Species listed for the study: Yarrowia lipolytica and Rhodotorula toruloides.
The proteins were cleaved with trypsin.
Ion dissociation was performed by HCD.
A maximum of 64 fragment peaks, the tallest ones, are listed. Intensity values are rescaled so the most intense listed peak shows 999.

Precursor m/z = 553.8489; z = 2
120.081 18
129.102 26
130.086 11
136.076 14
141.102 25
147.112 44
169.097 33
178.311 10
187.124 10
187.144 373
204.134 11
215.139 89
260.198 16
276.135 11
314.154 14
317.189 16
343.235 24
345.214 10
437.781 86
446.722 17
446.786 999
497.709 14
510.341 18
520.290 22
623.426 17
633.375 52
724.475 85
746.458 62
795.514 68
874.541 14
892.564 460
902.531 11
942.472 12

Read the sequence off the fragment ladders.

Precursor record: m/z 553.8489 | charge 2+ | neutral mass 1105.683 Da.

Start at 19.018 (water plus a proton) and follow the y series from the C-terminus:
y1 147.112: +128.094 = K
y2 260.198: +113.086 = L/I
y4 510.341: +250.143 = possibly H + L/I (order not shown)
y5 623.426: +113.085 = L/I
y6 724.475: +101.049 = T
y7 795.514: +71.039 = A
y8 892.564: +97.050 = P
Step from the last y ion to MH+: 214.13 = possibly L/I + T (order not shown)

Combined: [214.13 Da]PATL[250.143 Da]LK. These steps give only the mass of each gap. L stands for leucine or isoleucine, which have the same mass.

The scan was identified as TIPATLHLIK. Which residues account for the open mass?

The gap of 214.13 is TI, calculated 214.132.
The gap of 250.143 is HL, calculated 250.143.
The peptide's calculated mass is 1105.686 Da.

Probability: 99%
Fragment assignments: 147.112: y1, 260.198: y2, 510.341: y4, 623.426: y5, 724.475: y6, 795.514: y7, 892.564: y8, 446.786: y8++, 215.139: b2, 129.102: y1-H2O, 130.086: y1-NH3, 437.781: y8-H2O++, 187.144: a2, 141.102: internal-PA-CO, 169.097: internal-PA, 520.290: internal-PATLH, 633.375: internal-PATLHL